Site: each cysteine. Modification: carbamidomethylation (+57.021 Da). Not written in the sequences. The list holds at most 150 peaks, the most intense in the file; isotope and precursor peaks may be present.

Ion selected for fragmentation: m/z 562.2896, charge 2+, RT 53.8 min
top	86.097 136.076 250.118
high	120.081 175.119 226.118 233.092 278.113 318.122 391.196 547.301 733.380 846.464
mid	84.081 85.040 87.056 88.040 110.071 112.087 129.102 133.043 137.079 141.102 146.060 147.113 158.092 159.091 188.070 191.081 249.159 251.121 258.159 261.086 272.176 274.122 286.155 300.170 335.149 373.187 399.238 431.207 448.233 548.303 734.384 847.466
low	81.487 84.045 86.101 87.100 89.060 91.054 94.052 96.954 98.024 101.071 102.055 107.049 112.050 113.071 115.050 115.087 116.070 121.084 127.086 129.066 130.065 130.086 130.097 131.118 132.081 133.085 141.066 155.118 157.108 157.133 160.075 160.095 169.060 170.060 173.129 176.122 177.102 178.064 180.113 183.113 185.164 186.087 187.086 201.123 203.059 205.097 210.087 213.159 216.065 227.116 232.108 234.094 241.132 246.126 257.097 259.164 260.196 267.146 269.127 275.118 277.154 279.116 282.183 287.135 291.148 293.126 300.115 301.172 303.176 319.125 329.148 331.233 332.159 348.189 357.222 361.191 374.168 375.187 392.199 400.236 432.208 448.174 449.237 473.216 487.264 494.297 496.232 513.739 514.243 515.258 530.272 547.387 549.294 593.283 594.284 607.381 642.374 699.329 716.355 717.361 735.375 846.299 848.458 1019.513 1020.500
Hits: {"NYLWVLCR": "confident"}
Calculated monoisotopic mass: 1122.5644 Da
Error: +0.2 ppm
Intensity explained: 67%
Cleavages seen: 6 of 7
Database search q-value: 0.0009
Neutral mass: 1122.565 Da
Fragment assignments: 250.118 is a2 | 136.076 is imm(Y) | 86.097 is imm(L/I) | 733.380 is y5 | 175.119 is y1 | 547.301 is y4 | 846.464 is y6 | 318.122 is y2-NH3 | 278.113 is b2 | 391.196 is b3 | 448.233 is y3 | 159.091 is imm(W) | 300.170 is internal LW | 734.384 is y5 isotope | 431.207 is y3-NH3 | 251.121 is a2 isotope | 87.056 is a1 | 286.155 is internal WV | 847.466 is y6 isotope | 158.092 is y1-NH3 | 258.159 is internal WV-CO | 335.149 is y2 | 274.122 is internal LC | 399.238 is internal LWV | 548.303 is y4 isotope | 249.159 is internal YL-CO | 373.187 is b3-H2O | 261.086 is b2-NH3 | 272.176 is internal LW-CO | 133.043 is imm(C(cam)) | 112.087 is imm(R-NH3) | 137.079 is imm(Y) isotope | 374.168 is b3-NH3 | 716.355 is y5-NH3 | 277.154 is internal YL | 87.100 is imm(L/I) isotope | 279.116 is b2 isotope | 449.237 is y3 isotope | 246.126 is internal LC-CO | 432.208 is y3-NH3 isotope | 530.272 is y4-NH3 | 319.125 is y2-NH3 isotope | 392.199 is b3 isotope | 185.164 is internal VL-CO | 160.095 is imm(W) isotope | 301.172 is internal LW isotope | 213.159 is internal VL | 157.108 is y1-H2O | 176.122 is y1 isotope | 259.164 is internal WV-CO isotope | 717.361 is y5-NH3 isotope

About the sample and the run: Enzyme used for proteolysis: trypsin. Acquired with HCD fragmentation.